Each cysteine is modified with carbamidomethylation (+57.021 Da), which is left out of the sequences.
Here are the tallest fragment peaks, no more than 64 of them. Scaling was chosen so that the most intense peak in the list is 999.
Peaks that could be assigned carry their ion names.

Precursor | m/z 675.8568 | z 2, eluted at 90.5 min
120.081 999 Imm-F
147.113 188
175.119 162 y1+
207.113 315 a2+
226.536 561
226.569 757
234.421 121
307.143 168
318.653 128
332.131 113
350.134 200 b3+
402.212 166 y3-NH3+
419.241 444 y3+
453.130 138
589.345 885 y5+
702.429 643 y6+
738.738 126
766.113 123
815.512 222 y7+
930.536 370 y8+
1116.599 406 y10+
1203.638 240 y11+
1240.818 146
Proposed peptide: FSDADLIGIPFR, probability 99%
PTMs: none
Theoretical neutral mass: 1349.6980 Da
Mass error: +0.8 ppm
Share of listed intensity explained: 66%
Backbone bonds with an ion: 9 of 11
Protein: Proline--tRNA ligase (proS, A0A1M7T4W5)
Protein's organism: Fervidobacterium gondwanense
Measured neutral mass: 1349.699 Da
Order taken from the database: G8-I9, P10-F11

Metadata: The sample was taken from Fervidobacterium gondwanense DSM 13020. For digestion, trypsin was used. Source instrument: Orbitrap Exploris 480.